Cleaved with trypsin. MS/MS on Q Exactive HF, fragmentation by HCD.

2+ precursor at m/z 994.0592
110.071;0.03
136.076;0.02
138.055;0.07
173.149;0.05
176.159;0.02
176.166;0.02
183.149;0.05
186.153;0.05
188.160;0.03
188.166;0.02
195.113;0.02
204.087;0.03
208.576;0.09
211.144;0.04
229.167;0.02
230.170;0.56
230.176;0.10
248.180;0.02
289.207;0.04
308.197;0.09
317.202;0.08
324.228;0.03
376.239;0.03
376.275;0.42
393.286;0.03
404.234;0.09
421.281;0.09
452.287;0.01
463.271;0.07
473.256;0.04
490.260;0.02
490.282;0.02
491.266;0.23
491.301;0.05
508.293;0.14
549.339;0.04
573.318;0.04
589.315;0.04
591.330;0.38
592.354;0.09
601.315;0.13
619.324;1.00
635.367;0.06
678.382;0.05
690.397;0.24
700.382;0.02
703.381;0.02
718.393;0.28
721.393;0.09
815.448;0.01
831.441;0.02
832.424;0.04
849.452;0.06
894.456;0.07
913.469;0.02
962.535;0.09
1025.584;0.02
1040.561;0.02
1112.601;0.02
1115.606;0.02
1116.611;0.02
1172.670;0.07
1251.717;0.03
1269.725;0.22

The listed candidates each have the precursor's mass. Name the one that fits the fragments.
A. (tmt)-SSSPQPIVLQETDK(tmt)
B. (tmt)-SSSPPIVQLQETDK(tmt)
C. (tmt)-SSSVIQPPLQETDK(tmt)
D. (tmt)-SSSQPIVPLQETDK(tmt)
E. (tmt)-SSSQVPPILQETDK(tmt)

Select E ((tmt)-SSSQVPPILQETDK(tmt)). Match counts for b and y ions: 10 for A, 10 for B, 10 for C, 11 for D and 16 for E.

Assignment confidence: very high
Fragment ions: {"int PI-CO": 183.15, "int PP": 195.11, "int PI": 211.14, "cleaved tag": 230.17, "a1": 289.21, "int PPI": 308.20, "b1": 317.20, "int PIL": 324.23, "a2": 376.24, "y1": 376.28, "b2": 404.23, "int PPIL": 421.28, "int PILQ": 452.29, "a3": 463.27, "b3-H2O": 473.26, "b3": 491.27, "y2": 491.30, "int PPILQ": 549.34, "a4": 591.33, "y3": 592.35, "b4-H2O": 601.32, "b4": 619.32, "y9(2+)": 635.37, "int PPILQE": 678.38, "a5": 690.40, "b5-H2O": 700.38, "y4-H2O": 703.38, "b5": 718.39, "y4": 721.39, "b6": 815.45, "y5-H2O": 831.44, "y5-NH3": 832.42, "y5": 849.45, "y6": 962.54, "b8": 1025.58, "y8": 1172.67, "y9-H2O": 1251.72, "y9": 1269.73}